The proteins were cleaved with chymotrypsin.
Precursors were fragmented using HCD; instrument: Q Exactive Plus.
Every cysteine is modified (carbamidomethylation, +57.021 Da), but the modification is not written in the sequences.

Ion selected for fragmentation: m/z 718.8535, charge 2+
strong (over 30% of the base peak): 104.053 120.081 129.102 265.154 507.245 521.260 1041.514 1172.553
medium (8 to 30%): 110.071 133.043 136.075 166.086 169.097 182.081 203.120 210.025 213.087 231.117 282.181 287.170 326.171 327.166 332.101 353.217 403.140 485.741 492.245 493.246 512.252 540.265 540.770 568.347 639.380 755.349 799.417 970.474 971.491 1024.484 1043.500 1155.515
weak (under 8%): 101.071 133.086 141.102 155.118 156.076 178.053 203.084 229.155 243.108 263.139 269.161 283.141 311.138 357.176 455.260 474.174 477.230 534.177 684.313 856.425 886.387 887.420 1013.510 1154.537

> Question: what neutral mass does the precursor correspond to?
First m/z − 1.00728, then × 2: 1435.692 Da.

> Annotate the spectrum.
166.086 y(1), 265.154 y(2), 287.170 b(3), 455.260 b(5), 568.347 b(6), 639.380 b(7), 799.417 b(8), 856.425 b(9), 970.474 b(10), 485.741 b(10)++, 1041.514 b(11), 521.260 b(11)++, 1172.553 b(12), 269.161 b(3)-H2O, 477.230 b(10)-NH3++, 1024.484 b(11)-NH3, 512.252 b(11)-H2O++, 1154.537 b(12)-H2O, 1155.515 b(12)-NH3, 1013.510 a(11), 141.102 internal-AP-CO, 169.097 internal-AP, 203.084 internal-AM, 203.120 internal-MV-CO, 231.117 internal-MV, 243.108 internal-GNA, 282.181 internal-PAL, 327.166 internal-SAPA, 332.101 internal-CGN, 353.217 internal-APAL, 403.140 internal-ACGN, 104.053 imm. M, 120.081 imm. F, 133.043 imm. C(cam)

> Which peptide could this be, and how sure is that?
{"KSAPALACGNAMVF": 0.99}

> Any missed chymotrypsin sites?
1 missed, following L6.

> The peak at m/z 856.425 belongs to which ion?
You are looking at b(9) at m/z 856.425, which corresponds to the first 9 residues (KSAPALACG), charge 1+.

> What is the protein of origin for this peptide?
4-trimethylaminobutyraldehyde dehydrogenase (ALDH9A1, P49189), residues 166 to 179.

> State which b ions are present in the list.
b3, b5, b6, b7, b8, b9, b10, b11 and b12.